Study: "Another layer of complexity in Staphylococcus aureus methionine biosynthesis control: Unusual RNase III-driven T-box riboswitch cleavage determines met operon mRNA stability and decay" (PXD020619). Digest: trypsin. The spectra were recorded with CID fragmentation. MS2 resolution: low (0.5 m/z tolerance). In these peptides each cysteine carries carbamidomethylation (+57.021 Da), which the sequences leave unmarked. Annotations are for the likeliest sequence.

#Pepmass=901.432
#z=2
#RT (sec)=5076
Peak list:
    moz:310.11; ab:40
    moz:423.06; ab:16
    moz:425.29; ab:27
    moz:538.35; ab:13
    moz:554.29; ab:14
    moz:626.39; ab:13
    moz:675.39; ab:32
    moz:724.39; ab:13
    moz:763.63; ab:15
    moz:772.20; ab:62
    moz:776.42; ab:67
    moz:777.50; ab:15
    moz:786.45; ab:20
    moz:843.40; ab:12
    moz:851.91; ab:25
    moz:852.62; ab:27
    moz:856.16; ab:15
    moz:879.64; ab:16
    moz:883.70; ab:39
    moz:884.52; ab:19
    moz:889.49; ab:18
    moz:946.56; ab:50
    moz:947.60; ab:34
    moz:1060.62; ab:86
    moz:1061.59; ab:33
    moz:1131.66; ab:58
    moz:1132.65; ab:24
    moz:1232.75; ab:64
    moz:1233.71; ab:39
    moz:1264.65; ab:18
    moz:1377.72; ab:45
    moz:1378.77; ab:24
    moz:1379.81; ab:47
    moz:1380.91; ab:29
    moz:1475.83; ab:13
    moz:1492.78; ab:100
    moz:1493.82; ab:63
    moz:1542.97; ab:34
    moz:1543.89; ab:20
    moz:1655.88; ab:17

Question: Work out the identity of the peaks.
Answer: b13 at 1492.78, y9 at 1060.62, y6 at 776.42, y11 at 1232.75, b13 isotope at 1493.82, y13^2 at 772.20, y10 at 1131.66, y8 at 946.56, y12 at 1379.81, b12 at 1377.72, y2 at 310.11, y11 isotope at 1233.71, y8 isotope at 947.60, y13 at 1542.97, y9 isotope at 1061.59, y5 at 675.39, y12 isotope at 1380.91, y3 at 425.29, y14^2 at 851.91, b12 isotope at 1378.77, y10 isotope at 1132.65, y13 isotope at 1543.89, y7 at 889.49, b11 at 1264.65, b14 at 1655.88, b3 at 423.06, y6 isotope at 777.50, y4 at 538.35, b13-NH3 at 1475.83, b6-H2O at 724.39

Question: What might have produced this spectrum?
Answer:
#1 VCYFTANGITHIDYK - 99%

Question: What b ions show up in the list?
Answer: b3, b11, b12, b13 and b14.

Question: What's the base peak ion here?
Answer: m/z 1492.78 is identified as b13, representing the first 13 residues (VCYFTANGITHID), charge 1+.

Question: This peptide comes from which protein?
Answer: Small ribosomal subunit protein bS18 (rpsR, A6QE49), residues 15 to 29.

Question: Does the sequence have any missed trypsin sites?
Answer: Zero missed sites.